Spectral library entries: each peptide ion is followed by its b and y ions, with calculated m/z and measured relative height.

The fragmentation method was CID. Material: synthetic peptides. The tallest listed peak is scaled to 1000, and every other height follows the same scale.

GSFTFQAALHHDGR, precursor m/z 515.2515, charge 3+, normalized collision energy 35
145.061	1 = b2
175.119	1 = y1
232.140	74 = y2
242.617	4 = y4++
292.129	12 = b3
311.146	25 = y5++
347.167	24 = y3
367.688	22 = y6++
393.177	70 = b4
403.207	73 = y7++
438.725	131 = y8++
484.226	37 = y4
530.764	3 = b10++
540.245	16 = b5
576.289	802 = y10++
599.294	5 = b11++
621.285	14 = y5
626.813	1000 = y11++
656.807	41 = b12++
668.304	10 = b6
685.318	2 = b13++
700.347	521 = y12++
734.369	7 = y6
739.341	7 = b7
743.863	1 = y13++
805.406	5 = y7
810.378	4 = b8
876.443	4 = y8
923.462	2 = b9
1004.502	1 = y9
1060.521	1 = b10
1151.570	1 = y10

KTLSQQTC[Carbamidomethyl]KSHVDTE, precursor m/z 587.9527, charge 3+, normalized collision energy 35
230.150	11 = b2
249.108	111 = y2
279.666	5 = b5++
343.234	13 = b3
343.695	13 = b6++
344.151	8 = y6++
364.135	28 = y3
394.219	16 = b7++
408.198	5 = y7++
430.266	9 = b4
463.203	18 = y4
474.234	2 = b8++
488.214	15 = y8++
558.325	41 = b5
581.798	1 = b10++
600.262	18 = y5
602.767	6 = y10++
650.327	129 = b11++
666.796	16 = y11++
686.383	47 = b6
687.294	44 = y6
699.862	253 = b12++
710.312	69 = y12++
757.375	640 = b13++
766.854	303 = y13++
787.431	18 = b7
815.389	29 = y7
817.378	1000 = y14++
947.461	18 = b8
975.420	32 = y8
1075.556	5 = b9
1076.468	26 = y9
1162.589	1 = b10
1204.526	4 = y10
1299.647	1 = b11
1332.585	1 = y11
1419.617	1 = y12
1532.701	1 = y13

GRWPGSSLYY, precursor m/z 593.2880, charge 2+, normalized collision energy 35
182.081	52 = y1
214.130	17 = b2
321.161	1 = b6++
345.145	220 = y2
400.209	87 = b3
421.219	57 = b8++
458.229	15 = y3
497.262	7 = b4
502.751	1000 = b9++
545.261	15 = y4
554.283	13 = b5
564.777	5 = y9++
632.293	4 = y5
641.315	37 = b6
689.314	3 = y6
728.347	32 = b7
786.367	85 = y7
841.432	324 = b8
972.446	19 = y8
1004.495	214 = b9